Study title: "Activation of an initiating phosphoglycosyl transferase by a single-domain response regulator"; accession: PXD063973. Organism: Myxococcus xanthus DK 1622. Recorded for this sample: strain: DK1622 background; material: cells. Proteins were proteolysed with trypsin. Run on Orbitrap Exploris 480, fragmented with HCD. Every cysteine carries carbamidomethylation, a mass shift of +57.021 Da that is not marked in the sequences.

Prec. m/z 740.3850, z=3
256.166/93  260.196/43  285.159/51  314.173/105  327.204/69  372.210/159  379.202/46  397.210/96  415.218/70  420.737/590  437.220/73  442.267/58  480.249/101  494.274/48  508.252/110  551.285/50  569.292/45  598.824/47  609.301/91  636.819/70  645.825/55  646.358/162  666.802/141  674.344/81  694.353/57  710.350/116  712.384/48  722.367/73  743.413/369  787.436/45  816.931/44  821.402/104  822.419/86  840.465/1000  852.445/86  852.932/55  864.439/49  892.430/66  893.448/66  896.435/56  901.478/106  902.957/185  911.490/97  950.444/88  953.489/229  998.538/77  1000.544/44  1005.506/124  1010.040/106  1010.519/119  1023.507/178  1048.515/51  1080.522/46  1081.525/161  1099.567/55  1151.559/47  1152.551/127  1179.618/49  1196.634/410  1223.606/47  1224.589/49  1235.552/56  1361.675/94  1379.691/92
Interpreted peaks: 260.196 is y2 | 646.358 is y6 | 743.413 is y7 | 372.210 is y7++ | 840.465 is y8 | 420.737 is y8++ | 911.490 is y9 | 998.538 is y10 | 1099.567 is y11 | 1196.634 is y12 | 598.824 is y12++ | 816.931 is y16++ | 852.445 is y17++ | 902.957 is y18++ | 953.489 is y19++ | 1010.040 is y20++ | 314.173 is b3 | 415.218 is b4 | 1023.507 is b10 | 1379.691 is b14 | 1179.618 is y12-NH3 | 397.210 is b4-H2O | 569.292 is b6-H2O | 892.430 is b9-H2O | 1005.506 is b10-H2O | 645.825 is b13-H2O++ | 1361.675 is b14-H2O | 551.285 is internal PTSAPP
Likeliest peptide: EALTTAADHLPTSAPPPSAMLK
Probability correct: 99%
Close rivals: none found
Modified residues: none; Calculated mass: 2218.1304 Da; Precursor error: +1.3 ppm; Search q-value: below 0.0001; Species: Myxococcus xanthus; Observed mass: 2218.133 Da; Stretches of unproven order: E1-A2, A7-L10, P17-M20, L21-K22
Looks chimeric with: AALAAGMDYPALASR (2+, m/z 739.37): 256.166 is b3 | 327.204 is b4 | 1080.522 is y10 | 1151.559 is y11